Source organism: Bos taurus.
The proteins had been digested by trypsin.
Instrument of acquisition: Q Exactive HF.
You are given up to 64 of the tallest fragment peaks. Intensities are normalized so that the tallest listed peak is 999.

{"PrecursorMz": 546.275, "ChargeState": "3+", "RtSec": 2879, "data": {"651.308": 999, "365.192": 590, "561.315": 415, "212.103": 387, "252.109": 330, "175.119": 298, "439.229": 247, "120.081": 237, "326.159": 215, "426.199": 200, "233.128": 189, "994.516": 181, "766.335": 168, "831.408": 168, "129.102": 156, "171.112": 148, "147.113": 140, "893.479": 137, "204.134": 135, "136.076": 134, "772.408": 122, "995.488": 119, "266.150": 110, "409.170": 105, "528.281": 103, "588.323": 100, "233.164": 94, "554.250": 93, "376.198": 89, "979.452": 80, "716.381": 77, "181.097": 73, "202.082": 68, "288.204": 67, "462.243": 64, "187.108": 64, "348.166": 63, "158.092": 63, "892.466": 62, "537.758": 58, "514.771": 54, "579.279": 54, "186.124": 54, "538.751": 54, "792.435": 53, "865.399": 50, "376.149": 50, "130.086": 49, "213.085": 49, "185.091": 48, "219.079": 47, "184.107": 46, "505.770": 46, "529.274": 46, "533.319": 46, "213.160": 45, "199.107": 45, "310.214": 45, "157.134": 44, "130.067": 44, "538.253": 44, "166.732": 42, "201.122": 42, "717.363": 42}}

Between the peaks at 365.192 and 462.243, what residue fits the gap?
The observed gap, 97.051, agrees with the residue mass of proline (P), 97.053.

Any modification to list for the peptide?
None to report.

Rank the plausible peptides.
NHLPVPNVDPDTYR
Confidence: 0.99
Other candidates: none

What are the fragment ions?
| m/z | ion |
|---|---|
| 175.119 | y1 +R |
| 439.229 | y3 +TY |
| 554.250 | y4 +D |
| 651.308 | y5 +P |
| 326.159 | y5^2 |
| 766.335 | y6 +D |
| 865.399 | y7 +V |
| 979.452 | y8 +N |
| 538.751 | y9^2 +P |
| 252.109 | b2 +NH |
| 365.192 | b3 +L |
| 462.243 | b4 +P |
| 561.315 | b5 +V |
| 772.408 | b7 +PN |
| 158.092 | y1-17 |
| 579.279 | y10-18^2 |
| 348.166 | b3-17 |
| 533.319 | a5 |
| 184.107 | PN-28 internal |
| 185.091 | DP-28 internal |
| 212.103 | PN internal |
| 213.085 | DP internal |
| 310.214 | LPV internal |
| 426.199 | PNVD internal |
| 136.076 | Y immonium |

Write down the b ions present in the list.
b2, b3, b4, b5 and b7.

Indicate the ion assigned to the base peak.
The peak at m/z 651.308 is the ion y5, which here means the last 5 residues (PDTYR), charge 1+.

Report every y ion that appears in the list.
y1, y3, y4, y5, y6, y7, y8 and y9.